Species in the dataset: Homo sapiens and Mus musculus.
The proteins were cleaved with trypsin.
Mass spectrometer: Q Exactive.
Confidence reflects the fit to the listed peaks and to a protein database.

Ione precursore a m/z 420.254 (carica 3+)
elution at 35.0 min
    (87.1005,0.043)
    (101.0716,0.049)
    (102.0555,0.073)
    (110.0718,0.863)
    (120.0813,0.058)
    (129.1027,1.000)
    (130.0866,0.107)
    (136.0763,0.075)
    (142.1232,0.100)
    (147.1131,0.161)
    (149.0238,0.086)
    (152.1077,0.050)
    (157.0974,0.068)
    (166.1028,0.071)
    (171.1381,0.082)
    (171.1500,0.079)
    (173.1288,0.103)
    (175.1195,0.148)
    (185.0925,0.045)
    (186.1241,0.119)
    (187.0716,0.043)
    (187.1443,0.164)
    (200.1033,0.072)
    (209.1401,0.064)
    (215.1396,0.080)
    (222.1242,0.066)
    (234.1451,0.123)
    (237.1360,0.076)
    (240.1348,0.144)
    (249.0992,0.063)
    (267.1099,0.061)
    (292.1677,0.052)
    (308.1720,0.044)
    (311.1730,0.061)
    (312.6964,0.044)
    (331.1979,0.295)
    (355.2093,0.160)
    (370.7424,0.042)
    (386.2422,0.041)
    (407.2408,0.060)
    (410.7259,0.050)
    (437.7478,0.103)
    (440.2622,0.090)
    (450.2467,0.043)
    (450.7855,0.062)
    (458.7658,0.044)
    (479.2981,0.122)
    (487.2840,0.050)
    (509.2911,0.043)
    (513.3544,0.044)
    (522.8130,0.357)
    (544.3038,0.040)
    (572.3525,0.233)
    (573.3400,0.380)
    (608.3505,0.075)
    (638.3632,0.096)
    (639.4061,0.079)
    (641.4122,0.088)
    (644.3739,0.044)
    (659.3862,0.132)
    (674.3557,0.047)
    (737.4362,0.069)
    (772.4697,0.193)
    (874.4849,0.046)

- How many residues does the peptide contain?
  11 residues long.

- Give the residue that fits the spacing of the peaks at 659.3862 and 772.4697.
  With a residue mass of 113.0841, leucine or isoleucine (L/I) matches the gap of 113.0835.

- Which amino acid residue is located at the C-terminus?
  K, that is, lysine.

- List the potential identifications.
  LTSGKLENLRK, 0.99

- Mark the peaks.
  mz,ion
102.0555,imm. E
129.1027,y1-H2O
130.0866,y1-NH3
147.1131,y1
187.1443,a2
215.1396,b2
386.2422,int. SGKL
450.7855,y7 2+
479.2981,y8 2+
487.2840,b5
522.8130,y9 2+
573.3400,y10 2+
659.3862,y5
772.4697,y6

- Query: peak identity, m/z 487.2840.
  What appears at m/z 487.2840 is b5, namely the first 5 residues (LTSGK), charge 1+.

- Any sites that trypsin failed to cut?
  The chain stayed uncut after K5 and R10, which makes 2.

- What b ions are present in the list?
  b2 and b5.

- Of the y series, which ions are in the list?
  y1, y5, y6, y7, y8, y9 and y10.